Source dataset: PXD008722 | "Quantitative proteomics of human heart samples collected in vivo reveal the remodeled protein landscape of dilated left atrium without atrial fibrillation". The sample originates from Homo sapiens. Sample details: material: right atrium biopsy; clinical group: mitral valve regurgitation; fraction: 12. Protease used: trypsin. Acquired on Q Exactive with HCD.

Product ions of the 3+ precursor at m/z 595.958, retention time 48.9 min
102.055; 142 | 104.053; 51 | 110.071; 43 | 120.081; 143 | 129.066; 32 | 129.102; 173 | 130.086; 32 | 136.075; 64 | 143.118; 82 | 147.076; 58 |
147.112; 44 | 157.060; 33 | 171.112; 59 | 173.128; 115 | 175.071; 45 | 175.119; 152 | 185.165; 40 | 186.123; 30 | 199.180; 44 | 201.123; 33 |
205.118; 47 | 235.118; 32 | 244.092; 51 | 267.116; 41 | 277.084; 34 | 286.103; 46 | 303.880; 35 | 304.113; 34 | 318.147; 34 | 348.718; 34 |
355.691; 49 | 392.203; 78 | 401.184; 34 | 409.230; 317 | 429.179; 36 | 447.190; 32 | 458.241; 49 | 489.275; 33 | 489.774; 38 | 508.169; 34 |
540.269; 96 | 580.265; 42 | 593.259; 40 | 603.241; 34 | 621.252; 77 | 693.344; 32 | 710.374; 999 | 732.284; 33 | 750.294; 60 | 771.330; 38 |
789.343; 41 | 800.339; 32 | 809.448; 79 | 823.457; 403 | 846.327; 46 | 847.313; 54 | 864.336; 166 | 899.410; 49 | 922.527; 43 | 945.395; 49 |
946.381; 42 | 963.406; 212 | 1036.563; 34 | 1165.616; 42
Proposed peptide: SSEM[Oxidation]GIENVILGMPHR, 99%
Modifications: oxidation on M4
Calculated monoisotopic mass: 1784.8549 Da
Explained intensity: 77%
Bonds covered: 11 of 15
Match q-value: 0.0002
Protein: 2-oxoglutarate dehydrogenase-like, mitochondrial (OGDHL, Q9ULD0)
Observed mass: 1784.852 Da
Order not fixed by the main ion series: M4-G5, L11-G12, P14-H15
What each peak is:
175.12 → y1 +R
409.23 → y3 +PH
205.12 → y3++
540.27 → y4 +M
710.37 → y6 +LG
355.69 → y6++
823.46 → y7 +I
922.53 → y8 +V
1036.56 → y9 +N
1165.62 → y10 +E
175.07 → b2 +SS
304.11 → b3 +E
508.17 → b5 +M[Oxidation]G
621.25 → b6 +I
750.29 → b7 +E
864.34 → b8 +N
963.41 → b9 +V
392.20 → y3-NH3
580.27 → y5-NH3
693.34 → y6-NH3
157.06 → b2-H2O
286.10 → b3-H2O
603.24 → b6-H2O
732.28 → b7-H2O
800.34 → b8-CH4SO
846.33 → b8-H2O
847.31 → b8-NH3
899.41 → b9-CH4SO
945.40 → b9-H2O
946.38 → b9-NH3
147.08 → a2
593.26 → a6
143.12 → int. GI-CO
171.11 → int. GI
235.12 → int. PH
244.09 → int. EN
277.08 → int. EM[Oxidation]
318.15 → int. M[Oxidation]GI
447.19 → int. EM[Oxidation]GI
102.06 → immonium E
104.05 → immonium M
110.07 → immonium H